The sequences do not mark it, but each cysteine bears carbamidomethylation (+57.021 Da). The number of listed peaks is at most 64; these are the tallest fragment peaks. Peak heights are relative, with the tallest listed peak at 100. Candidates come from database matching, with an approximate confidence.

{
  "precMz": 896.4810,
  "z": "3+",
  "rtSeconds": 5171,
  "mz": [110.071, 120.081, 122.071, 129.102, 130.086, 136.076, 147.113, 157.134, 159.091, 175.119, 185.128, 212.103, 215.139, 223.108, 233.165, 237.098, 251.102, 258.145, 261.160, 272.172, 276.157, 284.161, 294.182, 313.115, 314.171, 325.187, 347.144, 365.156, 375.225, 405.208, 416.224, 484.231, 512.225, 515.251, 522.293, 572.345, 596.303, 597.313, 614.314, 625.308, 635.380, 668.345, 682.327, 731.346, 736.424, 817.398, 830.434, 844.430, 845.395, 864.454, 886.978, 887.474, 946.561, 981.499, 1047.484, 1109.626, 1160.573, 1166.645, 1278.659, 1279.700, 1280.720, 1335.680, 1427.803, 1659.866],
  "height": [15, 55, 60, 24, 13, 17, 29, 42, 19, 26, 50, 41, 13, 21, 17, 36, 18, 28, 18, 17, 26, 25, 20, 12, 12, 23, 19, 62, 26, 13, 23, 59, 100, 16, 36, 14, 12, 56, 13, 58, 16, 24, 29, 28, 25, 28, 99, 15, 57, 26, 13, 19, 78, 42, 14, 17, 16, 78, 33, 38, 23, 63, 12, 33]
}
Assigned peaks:
| m/z | ion |
|---|---|
| 110.071 | Imm-H |
| 157.134 | a2 |
| 159.091 | Imm-W |
| 175.119 | y1 |
| 185.128 | b2 |
| 272.172 | y2 |
| 314.171 | b3 |
| 325.187 | internal LPN |
| 416.224 | y4 |
| 515.251 | b5 |
| 596.303 | b6-18 |
| 614.314 | b6 |
| 668.345 | y12^2+ |
| 731.346 | y6 |
| 830.434 | y15^2+ |
| 844.430 | y7 |
| 886.978 | y16^2+ |
| 887.474 | y16^2+ isotope |
| 981.499 | y8 |
| 1278.659 | y11 |
| 1335.680 | y12 |
| 1659.866 | y15 |
Candidate peptides:
1) IAENSVITSLPNIGPSLHLWEGSPR (confident, 99%)
Molecular formula: C120H191N33O37 | Calculated monoisotopic mass: 2686.4079 Da | Error: +4.9 ppm | Matched intensity: 32% | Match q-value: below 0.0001 | Protein's organism: Homo sapiens | Precursor neutral mass: 2686.421 Da | Residues whose order the peaks leave open: I1-A2, N4-S5, I7-S9, P11-I13, P15-L17, W20-E21, G22-S23

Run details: Sampled organism(s): Homo sapiens. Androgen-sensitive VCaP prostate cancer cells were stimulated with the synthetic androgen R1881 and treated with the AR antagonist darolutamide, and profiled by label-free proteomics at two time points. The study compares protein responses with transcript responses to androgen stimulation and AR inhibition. Peptides were generated by digestion with trypsin. The instrument in this experiment was Q Exactive Plus; ions were fragmented by HCD.